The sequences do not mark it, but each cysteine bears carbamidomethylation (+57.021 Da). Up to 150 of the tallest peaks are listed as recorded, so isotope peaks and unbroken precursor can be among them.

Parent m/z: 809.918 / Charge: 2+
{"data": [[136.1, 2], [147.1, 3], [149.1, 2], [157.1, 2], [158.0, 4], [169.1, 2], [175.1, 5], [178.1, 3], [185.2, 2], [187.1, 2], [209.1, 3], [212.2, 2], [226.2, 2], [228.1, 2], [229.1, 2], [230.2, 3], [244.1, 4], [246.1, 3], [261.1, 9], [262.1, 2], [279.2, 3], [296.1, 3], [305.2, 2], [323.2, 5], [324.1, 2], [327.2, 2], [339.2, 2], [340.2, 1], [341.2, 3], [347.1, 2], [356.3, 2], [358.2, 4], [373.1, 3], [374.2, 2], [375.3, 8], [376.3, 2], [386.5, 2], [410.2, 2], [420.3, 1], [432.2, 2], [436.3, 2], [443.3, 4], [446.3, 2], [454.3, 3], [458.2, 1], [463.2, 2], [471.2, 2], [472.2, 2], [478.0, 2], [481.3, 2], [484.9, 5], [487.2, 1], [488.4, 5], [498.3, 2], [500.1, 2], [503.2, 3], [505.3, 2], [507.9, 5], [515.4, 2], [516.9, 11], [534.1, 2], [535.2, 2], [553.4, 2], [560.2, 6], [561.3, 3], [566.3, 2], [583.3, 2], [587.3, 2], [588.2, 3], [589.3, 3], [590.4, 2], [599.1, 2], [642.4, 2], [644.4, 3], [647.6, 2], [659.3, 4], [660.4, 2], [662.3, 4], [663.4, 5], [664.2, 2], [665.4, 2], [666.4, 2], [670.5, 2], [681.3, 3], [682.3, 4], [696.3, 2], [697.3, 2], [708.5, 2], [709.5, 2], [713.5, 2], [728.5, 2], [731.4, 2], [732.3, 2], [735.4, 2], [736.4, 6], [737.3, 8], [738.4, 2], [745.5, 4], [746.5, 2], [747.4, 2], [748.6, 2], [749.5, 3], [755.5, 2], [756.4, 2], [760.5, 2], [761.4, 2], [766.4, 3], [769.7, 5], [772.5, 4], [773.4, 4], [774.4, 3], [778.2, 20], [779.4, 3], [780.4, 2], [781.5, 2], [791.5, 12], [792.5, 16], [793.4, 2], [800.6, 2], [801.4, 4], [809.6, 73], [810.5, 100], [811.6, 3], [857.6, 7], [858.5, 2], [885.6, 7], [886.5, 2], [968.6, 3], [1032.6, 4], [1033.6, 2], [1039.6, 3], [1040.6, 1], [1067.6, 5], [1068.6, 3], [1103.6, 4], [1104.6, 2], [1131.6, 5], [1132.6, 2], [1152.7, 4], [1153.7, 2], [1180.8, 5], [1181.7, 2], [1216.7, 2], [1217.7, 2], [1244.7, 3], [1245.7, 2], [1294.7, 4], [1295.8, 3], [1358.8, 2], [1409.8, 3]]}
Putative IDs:
* TQEREQIM(ox)VLNNK	0.99
Chemical formula: C66H115N21O24S
Bond coverage: 10 of 12
Measured neutral mass: 1617.821 Da
Peak identities:
| m/z | ion |
|---|---|
| 516.9 | b8²⁺ |
| 261.1 | y2 |
| 375.3 | y3 |
| 885.6 | b7 |
| 488.4 | y4 |
| 1131.6 | b9 |
| 358.2 | y3-NH3 |
| 772.5 | b6 |
| 1032.6 | b8 |
| 1244.7 | b10 |
| 341.2 | b3-H2O |
| 147.1 | y1 |
| 230.2 | b2 |
| 644.4 | b5 |
| 1358.8 | b11 |
| 886.5 | b7 iso1 |
| 212.2 | b2-H2O |
| 1132.6 | b9 iso1 |
| 1245.7 | b10 iso1 |
| 515.4 | b4 |
| 376.3 | y3 iso1 |
| 587.3 | y5 |
| 498.3 | b4-NH3 |
| 1033.6 | b8 iso1 |
| 1104.6 | y9 |
| 487.2 | a4 |

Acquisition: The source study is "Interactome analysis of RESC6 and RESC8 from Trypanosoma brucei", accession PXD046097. The sample was obtained from Trypanosoma brucei. Recorded for this sample: strain: procyclic form 29-13; material: mitochondrial extract; extract: streptavidin pulldown of biotinylated proteins; genotype: RESC8-TurboID, RESC14 RNAi. Peptides were generated by digestion with trypsin. The spectra come from Orbitrap Fusion Lumos, and fragmentation was by HCD. Expect fragment mass errors of up to 0.5 m/z.